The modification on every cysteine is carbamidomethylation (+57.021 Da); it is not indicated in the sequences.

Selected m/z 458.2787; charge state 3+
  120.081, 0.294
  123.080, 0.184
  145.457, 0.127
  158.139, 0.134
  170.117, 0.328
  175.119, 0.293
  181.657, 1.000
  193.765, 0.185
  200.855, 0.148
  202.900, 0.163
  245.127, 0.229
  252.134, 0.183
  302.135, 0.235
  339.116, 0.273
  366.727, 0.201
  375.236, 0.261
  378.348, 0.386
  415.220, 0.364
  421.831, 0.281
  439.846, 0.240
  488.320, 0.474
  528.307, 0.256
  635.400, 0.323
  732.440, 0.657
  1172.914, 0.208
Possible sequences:
* ISDVLLPFLVTR (0.99)
Modified residues: none
Elemental formula: C65H109N15O17
Calculated monoisotopic mass: 1371.8126 Da
Error: +1.2 ppm
Explained intensity: 44%
Bond coverage: 6 of 11
From protein: Pup--protein ligase (pafA, P9WNU7)
Species: Mycobacterium tuberculosis
What each peak is:
mz,ion
175.119,y1+
375.236,y3+
488.320,y4+
732.440,y6+
366.727,y6++
415.220,b4+
528.307,b5+
245.127,int(PF)
302.135,int(SDV)
120.081,immonium F

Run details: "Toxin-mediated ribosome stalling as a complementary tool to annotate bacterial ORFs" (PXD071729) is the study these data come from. The origin of the sample is Mycobacterium tuberculosis H37Rv. Digestion: trypsin. Measurements were performed with Orbitrap Eclipse as the instrument.